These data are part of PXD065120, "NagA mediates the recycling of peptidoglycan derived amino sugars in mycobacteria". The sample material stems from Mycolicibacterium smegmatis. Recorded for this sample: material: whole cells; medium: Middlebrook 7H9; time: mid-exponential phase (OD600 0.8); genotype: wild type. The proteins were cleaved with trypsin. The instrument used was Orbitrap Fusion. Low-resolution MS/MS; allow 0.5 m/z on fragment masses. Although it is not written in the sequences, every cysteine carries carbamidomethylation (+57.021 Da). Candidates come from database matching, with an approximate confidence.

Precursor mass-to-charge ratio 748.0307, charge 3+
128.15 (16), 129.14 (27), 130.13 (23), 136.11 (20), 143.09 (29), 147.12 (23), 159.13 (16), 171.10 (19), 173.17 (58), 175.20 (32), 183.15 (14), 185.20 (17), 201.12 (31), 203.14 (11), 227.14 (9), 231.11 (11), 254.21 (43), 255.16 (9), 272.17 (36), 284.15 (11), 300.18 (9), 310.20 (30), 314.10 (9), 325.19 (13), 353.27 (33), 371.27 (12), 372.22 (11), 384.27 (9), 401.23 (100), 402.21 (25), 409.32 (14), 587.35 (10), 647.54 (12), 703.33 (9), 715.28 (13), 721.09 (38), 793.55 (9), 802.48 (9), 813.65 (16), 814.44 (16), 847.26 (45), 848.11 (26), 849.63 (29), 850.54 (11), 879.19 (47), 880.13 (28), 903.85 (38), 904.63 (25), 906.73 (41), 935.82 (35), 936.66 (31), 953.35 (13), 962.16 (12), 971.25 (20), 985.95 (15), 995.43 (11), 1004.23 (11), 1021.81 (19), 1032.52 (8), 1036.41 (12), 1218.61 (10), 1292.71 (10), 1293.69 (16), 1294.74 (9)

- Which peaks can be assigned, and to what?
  {"y1": 147.12, "y2": 310.20, "y3": 409.32, "y9": 995.43, "y12": 1293.69, "y12 2+": 647.54, "y13 2+": 721.09, "y15 2+": 849.63, "y16 2+": 906.73, "y17 2+": 971.25, "y18 2+": 1021.81, "y19 3+": 715.28, "b2": 201.12, "b7": 802.48, "y1-H2O": 129.14, "y17-H2O 2+": 962.16, "b2-H2O": 183.15, "b3-H2O": 284.15, "a2": 173.17, "immonium Y": 136.11, "immonium W": 159.13, "y12 13C": 1294.74}

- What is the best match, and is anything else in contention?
  VTTENAWFAARPSGTEDVYK (prob. 99%)

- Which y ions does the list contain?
  y1, y2, y3, y9, y12, y13, y15, y16, y17, y18 and y19.

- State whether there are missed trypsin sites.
  Missed cleavages: none.